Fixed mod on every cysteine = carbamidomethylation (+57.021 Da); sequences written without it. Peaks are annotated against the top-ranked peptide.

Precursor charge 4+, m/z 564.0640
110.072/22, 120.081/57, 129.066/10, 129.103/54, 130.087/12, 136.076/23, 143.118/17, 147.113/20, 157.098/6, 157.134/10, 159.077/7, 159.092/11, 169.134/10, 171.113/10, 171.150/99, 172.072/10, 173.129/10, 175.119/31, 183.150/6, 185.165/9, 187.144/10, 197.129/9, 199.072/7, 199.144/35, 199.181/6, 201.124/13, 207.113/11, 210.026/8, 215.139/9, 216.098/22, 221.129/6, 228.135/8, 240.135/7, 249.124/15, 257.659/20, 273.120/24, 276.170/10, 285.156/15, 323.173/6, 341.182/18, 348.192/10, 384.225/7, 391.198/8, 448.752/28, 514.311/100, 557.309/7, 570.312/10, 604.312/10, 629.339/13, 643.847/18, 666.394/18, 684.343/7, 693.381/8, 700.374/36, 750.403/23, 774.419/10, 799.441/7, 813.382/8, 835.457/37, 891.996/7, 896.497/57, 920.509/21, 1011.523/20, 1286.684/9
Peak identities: y1+ 175.119, y4+ 514.311, y4++ 257.659, y5+ 629.339, y6+ 700.374, y7+ 799.441, y8+ 896.497, y8++ 448.752, y9+ 1011.523, y10++ 570.312, y11+ 1286.684, y11++ 643.847, y12++ 693.381, y13++ 750.403, y15++ 835.457, y15+++ 557.309, y16++ 891.996, y17++ 920.509, b2+ 199.144, a2+ 171.150, int GL-CO 143.118, int PV-CO 169.134, int GL 171.113, int NG 172.072, int VT-CO 173.129, int PV 197.129, int VT 201.124, int TN 216.098, int IN 228.135, int TNG 273.120, int FK 276.170, int NGL 285.156, int KDP 341.182, int GINV 384.225, int FKD 391.198, F immonium 120.081
Peptide call: VVTNGLGINVFKDPVADPNKR, 0.99
Chemical formula: C100H165N29O30 | Calculated mass: 2252.2277 Da | Precursor mass error: -0.4 ppm | Matched intensity: 71% | Cleavages seen: 15 of 20 | Source protein: Nicotinamide phosphoribosyltransferase (NAMPT, P43490) | Position in protein: 404-424 | Precursor neutral mass: 2252.227 Da | Stretches of unproven order: T3-N4, G7-I8, P18-K20

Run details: Source organism: Homo sapiens. The sample: material: bladder tissue; method: LC-MS/MS, Q Exactive HF. Fragmentation type: HCD.